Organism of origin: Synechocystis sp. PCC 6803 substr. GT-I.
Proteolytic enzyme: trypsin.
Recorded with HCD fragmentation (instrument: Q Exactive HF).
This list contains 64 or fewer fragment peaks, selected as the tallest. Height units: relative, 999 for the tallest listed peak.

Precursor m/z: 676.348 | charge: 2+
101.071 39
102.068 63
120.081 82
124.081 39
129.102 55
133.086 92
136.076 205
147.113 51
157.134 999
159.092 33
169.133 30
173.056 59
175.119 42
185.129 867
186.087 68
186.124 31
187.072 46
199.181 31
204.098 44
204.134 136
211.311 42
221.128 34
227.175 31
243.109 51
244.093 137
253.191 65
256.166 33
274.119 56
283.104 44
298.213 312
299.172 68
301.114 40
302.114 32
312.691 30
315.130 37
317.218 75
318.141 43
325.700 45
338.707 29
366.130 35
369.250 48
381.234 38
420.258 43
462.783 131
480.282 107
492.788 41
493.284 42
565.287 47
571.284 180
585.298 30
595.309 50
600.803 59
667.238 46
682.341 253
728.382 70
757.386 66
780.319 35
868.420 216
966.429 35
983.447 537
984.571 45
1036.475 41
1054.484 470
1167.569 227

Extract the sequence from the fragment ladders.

Precursor: m/z 676.348; charge: 2+; neutral mass: 1350.681 Da.

y series read C-terminus first; origin at water plus a proton (19.018):
y1 147.113: +128.095 = K
y2 204.134: +57.021 = G
y3 317.218: +113.084 = L/I
y4 480.282: +163.064 = Y
y5 595.309: +115.027 = D
y6 682.341: +87.032 = S
y7 868.420: +186.079 = W
y8 983.447: +115.027 = a gap consistent with D
y9 1054.484: +71.037 = A
y10 1167.569: +113.085 = L/I
Last y ion to MH+: 184.12 = tentatively A + L/I, order unknown

Starting from a proton (1.007), the b series reads from the N-terminus:
b2 185.129: +184.122 = tentatively A + L/I, order unknown
b3 298.213: +113.084 = L/I
b4 369.250: +71.037 = A
b(n) 757.386: +388.136 = a stretch of undetermined residues

That gives [184.122]LA[115.027]WSDYLGK; these steps do not settle the rest. Any L could be I.

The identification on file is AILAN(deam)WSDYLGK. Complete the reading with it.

184.122: AI, 184.121 by calculation
115.027: N(deam), 115.027 by calculation
Its calculated mass is 1350.682 Da, and the precursor gives 1350.681.

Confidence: 99%
Fragment assignments: 147.113: y1 +K; 204.134: y2 +G; 317.218: y3 +L; 480.282: y4 +Y; 595.309: y5 +D; 682.341: y6 +S; 868.420: y7 +W; 983.447: y8 +N(deam); 1054.484: y9 +A; 1167.569: y10 +L; 185.129: b2 +AI; 298.213: b3 +L; 369.250: b4 +A; 757.386: b7 +N(deam)WS; 129.102: y1-H2O; 186.124: y2-H2O; 966.429: y8-NH3; 1036.475: y9-H2O; 157.134: a2; 187.072: internal AN(deam); 199.181: internal IL-CO; 227.175: internal IL; 274.119: internal WS; 302.114: internal N(deam)W; 366.130: internal SDY; 136.076: Imm-Y; 159.092: Imm-W